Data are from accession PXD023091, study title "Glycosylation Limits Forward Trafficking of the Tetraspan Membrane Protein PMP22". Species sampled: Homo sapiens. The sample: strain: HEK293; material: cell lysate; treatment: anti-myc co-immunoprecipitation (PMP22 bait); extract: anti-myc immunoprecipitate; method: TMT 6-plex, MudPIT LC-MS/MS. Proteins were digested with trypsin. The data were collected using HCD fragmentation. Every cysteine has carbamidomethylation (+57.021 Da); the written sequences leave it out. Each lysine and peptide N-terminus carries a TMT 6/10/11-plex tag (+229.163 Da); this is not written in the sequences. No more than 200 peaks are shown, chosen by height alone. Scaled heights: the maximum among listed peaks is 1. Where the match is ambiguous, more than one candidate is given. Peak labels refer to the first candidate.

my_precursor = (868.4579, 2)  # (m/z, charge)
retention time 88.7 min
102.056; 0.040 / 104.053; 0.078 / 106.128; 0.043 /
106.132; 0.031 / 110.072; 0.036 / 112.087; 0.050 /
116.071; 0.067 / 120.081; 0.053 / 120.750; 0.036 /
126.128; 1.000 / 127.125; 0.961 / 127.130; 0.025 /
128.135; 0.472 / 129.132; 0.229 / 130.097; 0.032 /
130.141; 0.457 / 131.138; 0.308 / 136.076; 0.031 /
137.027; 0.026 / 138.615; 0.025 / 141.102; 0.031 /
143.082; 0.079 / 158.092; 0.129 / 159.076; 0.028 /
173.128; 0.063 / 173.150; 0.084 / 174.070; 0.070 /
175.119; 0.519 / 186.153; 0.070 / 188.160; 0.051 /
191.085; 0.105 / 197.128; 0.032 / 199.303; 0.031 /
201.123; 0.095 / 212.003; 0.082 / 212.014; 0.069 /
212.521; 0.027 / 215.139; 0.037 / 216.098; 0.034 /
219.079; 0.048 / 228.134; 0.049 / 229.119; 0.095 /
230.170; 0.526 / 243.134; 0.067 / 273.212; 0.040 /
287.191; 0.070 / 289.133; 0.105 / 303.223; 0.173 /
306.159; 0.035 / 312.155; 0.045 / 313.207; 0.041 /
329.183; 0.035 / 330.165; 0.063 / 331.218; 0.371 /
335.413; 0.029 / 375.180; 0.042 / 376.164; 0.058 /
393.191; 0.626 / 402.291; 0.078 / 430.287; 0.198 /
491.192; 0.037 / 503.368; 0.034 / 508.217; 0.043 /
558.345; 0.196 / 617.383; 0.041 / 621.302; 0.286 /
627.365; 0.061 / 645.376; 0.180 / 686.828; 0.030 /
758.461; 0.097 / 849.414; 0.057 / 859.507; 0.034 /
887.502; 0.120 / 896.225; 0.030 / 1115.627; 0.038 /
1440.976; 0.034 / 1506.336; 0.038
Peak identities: E immonium = 102.056 | M immonium = 104.053 | R-NH3 immonium = 112.087 | tag reporter = 126.128 | tag reporter = 127.125 | tag reporter = 127.130 | tag reporter = 128.135 | tag reporter = 129.132 | tag reporter = 130.141 | tag reporter = 131.138 | y1-NH3 = 158.092 | internal SL-CO = 173.128 | y1 = 175.119 | internal SM-CO = 191.085 | internal SL = 201.123 | internal LE-CO = 215.139 | internal QS = 216.098 | internal SM = 219.079 | internal VQ = 228.134 | internal ID = 229.119 | whole tag = 230.170 | internal LE = 243.134 | y2-NH3 = 289.133 | a1 = 303.223 | y2 = 306.159 | internal SLE-H2O = 312.155 | internal QSL = 329.183 | internal SLE = 330.165 | b1 = 331.218 | y3-H2O = 375.180 | y3-NH3 = 376.164 | y3 = 393.191 | a2 = 402.291 | b2 = 430.287 | y4-NH3 = 491.192 | y4 = 508.217 | b3 = 558.345 | a4 = 617.383 | y5 = 621.302 | b4-H2O = 627.365 | b4 = 645.376 | b5 = 758.461 | y7 = 849.414 | a6 = 859.507 | b6 = 887.502
Best candidate: TVQSLEIDLDSMR - firm
PTMs: only the fixed ones
Backbone bonds with an ion: 11 of 12
Organism: Homo sapiens